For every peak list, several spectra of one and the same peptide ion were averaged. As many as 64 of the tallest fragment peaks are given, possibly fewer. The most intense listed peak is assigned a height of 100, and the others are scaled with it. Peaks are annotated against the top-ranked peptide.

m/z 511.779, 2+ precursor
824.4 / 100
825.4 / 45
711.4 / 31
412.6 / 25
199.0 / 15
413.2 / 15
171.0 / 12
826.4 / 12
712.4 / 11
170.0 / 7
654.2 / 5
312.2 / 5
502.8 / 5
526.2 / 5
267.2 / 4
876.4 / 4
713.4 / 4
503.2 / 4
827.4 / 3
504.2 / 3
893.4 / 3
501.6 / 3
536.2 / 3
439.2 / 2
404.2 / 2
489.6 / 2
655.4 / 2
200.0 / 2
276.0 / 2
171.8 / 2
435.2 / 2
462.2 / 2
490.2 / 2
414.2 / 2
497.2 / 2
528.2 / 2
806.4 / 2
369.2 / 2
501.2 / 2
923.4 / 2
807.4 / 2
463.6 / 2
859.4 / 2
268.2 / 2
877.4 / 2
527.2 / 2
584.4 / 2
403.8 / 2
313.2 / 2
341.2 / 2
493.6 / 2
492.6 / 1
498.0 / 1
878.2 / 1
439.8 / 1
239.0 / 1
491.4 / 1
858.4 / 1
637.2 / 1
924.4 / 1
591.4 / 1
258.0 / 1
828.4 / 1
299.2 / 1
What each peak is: 276.0: y2 +EK | 439.2: y3 +Y | 526.2: y4 +S | 654.2: y5 +Q | 711.4: y6 +G | 824.4: y7 +I | 412.6: y7^2+ | 462.2: y8^2+ +V | 199.0: b2 +VV | 312.2: b3 +I | 876.4: b8 | 171.0: a2 | 502.8: precursor-H2O^2+ | 527.2: y4 isotope | 712.4: y6 isotope | 825.4: y7 isotope | 877.4: b8 isotope
Candidate: VVIGQSYEK
ID confidence: firm
Calculated monoisotopic mass: 1021.5444 Da
Order not fixed by the main ion series: none

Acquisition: The sample was prepared from Danio rerio. Fragmentation mode: CID. Fragment masses are of low resolution, good to about 0.5 m/z.